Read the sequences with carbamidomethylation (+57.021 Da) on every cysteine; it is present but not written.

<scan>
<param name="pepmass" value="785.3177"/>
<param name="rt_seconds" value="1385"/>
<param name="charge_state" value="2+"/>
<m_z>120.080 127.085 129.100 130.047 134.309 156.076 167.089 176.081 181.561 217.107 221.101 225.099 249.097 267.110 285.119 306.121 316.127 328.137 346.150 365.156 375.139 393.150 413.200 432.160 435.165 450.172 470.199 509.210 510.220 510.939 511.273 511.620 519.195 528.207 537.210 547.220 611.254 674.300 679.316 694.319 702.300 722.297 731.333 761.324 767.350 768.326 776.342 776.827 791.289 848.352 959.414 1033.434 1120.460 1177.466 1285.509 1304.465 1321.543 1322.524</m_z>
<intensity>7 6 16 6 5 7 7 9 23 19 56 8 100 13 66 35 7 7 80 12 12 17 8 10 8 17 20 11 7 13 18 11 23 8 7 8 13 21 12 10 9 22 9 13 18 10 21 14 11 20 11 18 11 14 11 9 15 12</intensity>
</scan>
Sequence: (-17.03)-QHGSGSGQSSGFGQHE
Estimated confidence: 99%
PTMs: cyclisation to pyroglutamate on the N-terminus
Explained intensity: 56%
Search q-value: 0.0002
From protein: Filaggrin-2 (FLG2, Q5D862)
Taxon: Homo sapiens
Measured neutral mass: 1568.621 Da
Identified fragments: y2 +HE = 285.119, y4 +GQ = 470.199, y6 +GF = 674.300, y7 +S = 761.324, y8 +S = 848.352, y10 +GQ = 1033.434, y11 +S = 1120.460, y12 +G = 1177.466, y14 +GS = 1321.543, b2 +(-17.03)-QH = 249.097, b3 +G = 306.121, b4 +S = 393.150, b5 +G = 450.172, b6 +S = 537.210, b8 +GQ = 722.297, b14 = 1285.509, y2-H2O = 267.110, b4-H2O = 375.139, b5-H2O = 432.160, b6-H2O = 519.195, a2 = 221.101, a4 = 365.156, a6 = 509.210, immonium F = 120.080

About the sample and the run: The biological material was derived from Homo sapiens. Sample details: material: tear fluid; extract: endogenous peptides (10 kDa filtrate). These peptides were analyzed without prior protease digestion. Fragmentation was carried out by HCD, with Orbitrap Eclipse as the instrument.